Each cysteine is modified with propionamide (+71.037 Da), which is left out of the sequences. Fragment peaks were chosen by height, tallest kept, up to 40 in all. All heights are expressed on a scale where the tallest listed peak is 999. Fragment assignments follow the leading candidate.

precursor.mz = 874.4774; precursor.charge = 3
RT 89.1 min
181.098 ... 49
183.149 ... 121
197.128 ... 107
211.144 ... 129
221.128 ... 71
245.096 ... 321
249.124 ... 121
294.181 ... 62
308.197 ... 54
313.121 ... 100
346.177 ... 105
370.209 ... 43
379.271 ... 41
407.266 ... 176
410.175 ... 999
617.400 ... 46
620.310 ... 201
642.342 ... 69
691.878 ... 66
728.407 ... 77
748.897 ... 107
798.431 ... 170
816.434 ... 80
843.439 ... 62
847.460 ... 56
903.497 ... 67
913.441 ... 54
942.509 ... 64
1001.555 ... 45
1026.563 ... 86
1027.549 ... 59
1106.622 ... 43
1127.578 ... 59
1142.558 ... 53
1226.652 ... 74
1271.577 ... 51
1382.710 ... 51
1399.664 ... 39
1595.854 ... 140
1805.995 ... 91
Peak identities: 181.098 [b(3)-18^2]; 183.149 [int. PI-28]; 197.128 [int. VP]; 211.144 [int. PI]; 245.096 [int. PM[+15.9949]]; 249.124 [y(2)-64]; 294.181 [int. PVP]; 308.197 [int. PIP]; 313.121 [y(2)]; 346.177 [y(3)-64]; 370.209 [int. VGVN]; 407.266 [int. VPIP]; 410.175 [y(3)]; 617.400 [int. PIPVPL]; 620.310 [y(5)]; 642.342 [b(12)^2]; 691.878 [b(13)^2]; 728.407 [b(6)]; 748.897 [b(14)^2]; 798.431 [b(15)^2]; 816.434 [y(7)]; 843.439 [b(7)]; 903.497 [b(17)^2]; 942.509 [b(8)]; 1001.555 [b(19)^2]; 1026.563 [y(9)]; 1106.622 [b(21)^2]; 1127.578 [b(10)]; 1226.652 [b(11)]; 1595.854 [b(15)]; 1805.995 [b(17)]
Best candidate: KYSHLVDVGQVGVNVPIPVPLPM[+15.9949]F 99%
Modified residues: oxidation on M23
Elemental formula: C123H193N29O32S
Monoisotopic mass: 2620.4087 Da
Matched intensity: 89%
Backbone bonds with an ion: 13 of 23
Protein's organism: Bos taurus
Peptide ends: one end was not made by the enzyme

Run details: This one is from Bos taurus. The sample: strain: German Holstein; material: kidney cortex and medulla; medium: total mixed ration, 15% crude protein. The proteins were cleaved with trypsin. Measurements were performed with Q Exactive HF as the instrument.